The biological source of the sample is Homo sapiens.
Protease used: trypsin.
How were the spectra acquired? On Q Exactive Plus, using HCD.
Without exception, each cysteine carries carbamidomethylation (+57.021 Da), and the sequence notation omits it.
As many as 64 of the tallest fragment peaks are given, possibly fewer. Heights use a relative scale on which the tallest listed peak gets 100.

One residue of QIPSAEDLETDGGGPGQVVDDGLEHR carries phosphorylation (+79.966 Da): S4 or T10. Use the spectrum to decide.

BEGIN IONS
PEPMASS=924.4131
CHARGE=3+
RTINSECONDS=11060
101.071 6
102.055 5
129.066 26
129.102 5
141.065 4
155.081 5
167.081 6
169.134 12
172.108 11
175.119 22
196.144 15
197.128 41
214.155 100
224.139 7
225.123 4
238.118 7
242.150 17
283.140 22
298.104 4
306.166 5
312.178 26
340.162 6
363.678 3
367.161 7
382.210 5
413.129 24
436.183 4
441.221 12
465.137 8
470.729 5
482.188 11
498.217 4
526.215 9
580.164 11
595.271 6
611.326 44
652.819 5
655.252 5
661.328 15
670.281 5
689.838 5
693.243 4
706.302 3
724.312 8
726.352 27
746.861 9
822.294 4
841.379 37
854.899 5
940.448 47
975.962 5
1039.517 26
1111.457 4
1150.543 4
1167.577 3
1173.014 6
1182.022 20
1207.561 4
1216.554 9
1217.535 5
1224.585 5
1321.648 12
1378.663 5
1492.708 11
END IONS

Site: S4. Peptide: QIPS(+79.97)AEDLETDGGGPGQVVDDGLEHR. The observation of y17²⁺ at 854.899 and y19²⁺ at 975.962 is consistent with S4 and inconsistent with T10.

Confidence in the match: secure
Interpreted peaks: 214.155 -> a2 | 940.448 -> y8 | 611.326 -> y5 | 841.379 -> y7 | 726.352 -> y6 | 312.178 -> y2 | 1039.517 -> y9 | 175.119 -> y1 | 283.140 -> int PGQ | 242.150 -> b2 | 661.328 -> y12²⁺ | 441.221 -> y3 | 1321.648 -> y12 | 580.164 -> int PS(+79.97)AED | 1492.708 -> y15 | 1216.554 -> y24-H3PO4²⁺ | 746.861 -> y15²⁺ | 465.137 -> int PS(+79.97)AE | 224.139 -> b2-H2O | 340.162 -> int GPGQ | 101.071 -> a1 | 155.081 -> int GP | 854.899 -> y17²⁺ | 470.729 -> y8²⁺ | 689.838 -> y13²⁺ | 1224.585 -> y11 | 975.962 -> y19²⁺ | 652.819 -> y12-NH3²⁺ | 102.055 -> Imm-E | 382.210 -> int PGQV | 306.166 -> y5²⁺ | 1378.663 -> y13 | 1207.561 -> y11-NH3 | 225.123 -> b2-NH3 | 1150.543 -> y10-NH3 | 363.678 -> y6²⁺ | 1167.577 -> y10